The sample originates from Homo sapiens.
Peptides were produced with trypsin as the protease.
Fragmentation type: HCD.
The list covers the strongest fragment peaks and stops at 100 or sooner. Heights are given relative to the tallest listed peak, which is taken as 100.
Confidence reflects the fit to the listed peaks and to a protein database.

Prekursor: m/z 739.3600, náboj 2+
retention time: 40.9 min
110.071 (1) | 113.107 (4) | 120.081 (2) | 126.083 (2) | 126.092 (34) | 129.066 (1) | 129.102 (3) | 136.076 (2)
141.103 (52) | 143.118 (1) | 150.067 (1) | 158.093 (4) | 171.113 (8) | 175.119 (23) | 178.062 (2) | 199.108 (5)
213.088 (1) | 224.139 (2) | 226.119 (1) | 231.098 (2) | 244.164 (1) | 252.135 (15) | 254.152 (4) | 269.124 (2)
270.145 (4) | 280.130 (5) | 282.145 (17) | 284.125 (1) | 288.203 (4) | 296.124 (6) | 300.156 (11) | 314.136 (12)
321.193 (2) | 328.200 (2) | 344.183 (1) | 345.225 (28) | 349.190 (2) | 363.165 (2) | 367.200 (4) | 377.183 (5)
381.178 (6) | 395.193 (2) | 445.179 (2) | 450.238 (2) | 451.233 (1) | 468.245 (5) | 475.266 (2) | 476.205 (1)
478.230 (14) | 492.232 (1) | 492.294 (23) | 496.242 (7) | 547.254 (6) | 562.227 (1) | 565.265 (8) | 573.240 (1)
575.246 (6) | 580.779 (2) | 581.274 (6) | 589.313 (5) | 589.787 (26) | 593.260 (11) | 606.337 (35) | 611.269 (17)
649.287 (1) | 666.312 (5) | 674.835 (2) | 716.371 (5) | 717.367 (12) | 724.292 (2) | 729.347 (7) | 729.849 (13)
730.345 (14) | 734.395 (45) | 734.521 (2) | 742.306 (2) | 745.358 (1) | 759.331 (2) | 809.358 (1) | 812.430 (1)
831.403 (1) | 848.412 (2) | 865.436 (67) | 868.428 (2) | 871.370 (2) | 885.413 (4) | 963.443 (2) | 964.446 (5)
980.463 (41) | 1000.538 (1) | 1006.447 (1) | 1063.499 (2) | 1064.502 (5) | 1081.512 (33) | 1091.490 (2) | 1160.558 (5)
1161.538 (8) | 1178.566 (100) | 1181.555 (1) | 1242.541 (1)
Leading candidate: (+42.01)-EKPTDMQNFGLR
ID confidence: moderate
Other possibilities: EK(+42.01)PTDMQNFGLR - very low
Too few site-determining ions to place the modification firmly.
Organism: Homo sapiens; Observed mass: 1476.705 Da
What each peak is for the first candidate: 175.119: y1+ +R, 288.203: y2+ +L, 345.225: y3+ +G, 492.294: y4+ +F, 606.337: y5+ +N, 734.395: y6+ +Q, 865.436: y7+ +M, 980.463: y8+ +D, 1081.512: y9+ +T, 1178.566: y10+ +P, 589.787: y10++, 300.156: b2+ +(+42.01)-EK, 158.093: y1-NH3+, 328.200: y3-NH3+, 475.266: y4-NH3+, 589.313: y5-NH3+, 717.367: y6-NH3+, 848.412: y7-NH3+, 963.443: y8-NH3+, 1063.499: y9-H2O+, 1160.558: y10-H2O+, 1161.538: y10-NH3+, 580.779: y10-H2O++, 581.274: y10-NH3++, 282.145: b2-H2O+, 143.118: internal GL-CO, 171.113: internal GL, 199.108: internal PT, 296.124: internal PTD-H2O, 314.136: internal PTD, 445.179: internal PTDM, 120.081: imm(F)